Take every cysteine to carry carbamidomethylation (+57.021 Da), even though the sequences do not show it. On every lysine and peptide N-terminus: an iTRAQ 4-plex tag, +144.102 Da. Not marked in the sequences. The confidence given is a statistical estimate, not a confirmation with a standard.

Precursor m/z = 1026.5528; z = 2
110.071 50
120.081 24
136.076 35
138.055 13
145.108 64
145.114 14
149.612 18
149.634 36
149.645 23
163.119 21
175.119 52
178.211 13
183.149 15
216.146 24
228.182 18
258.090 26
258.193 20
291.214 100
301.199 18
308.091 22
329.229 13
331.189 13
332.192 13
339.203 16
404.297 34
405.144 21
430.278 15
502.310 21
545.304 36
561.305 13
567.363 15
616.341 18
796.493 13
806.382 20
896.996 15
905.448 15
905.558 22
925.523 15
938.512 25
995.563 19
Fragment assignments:
- y1, 291.21
- y2, 404.30
- y3, 567.36
- y6, 905.56
- b1, 216.15
- b2, 329.23
- b3, 430.28
- b4, 545.30
- b5, 616.34
- internal PLQ, 339.20
- Y immonium, 136.08
- whole tag, 145.11
Leading candidate: ALTDAGCNLSPLQYIK
Reliability: 99%
Molecular formula: C85[13C]6H150N22[15N]2O27S; Precursor error: -2.7 ppm; Intensity explained: 40%; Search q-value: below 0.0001; Species: Mus musculus; Observed mass: 2051.091 Da; Order taken from the database: G6-S10, P11-Q13

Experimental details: Organism of origin: Mus musculus. Sample details: material: sperm; itraq mix: Cmtm4 knockout and wild type. The proteins had been digested by trypsin. Instrument = Q Exactive.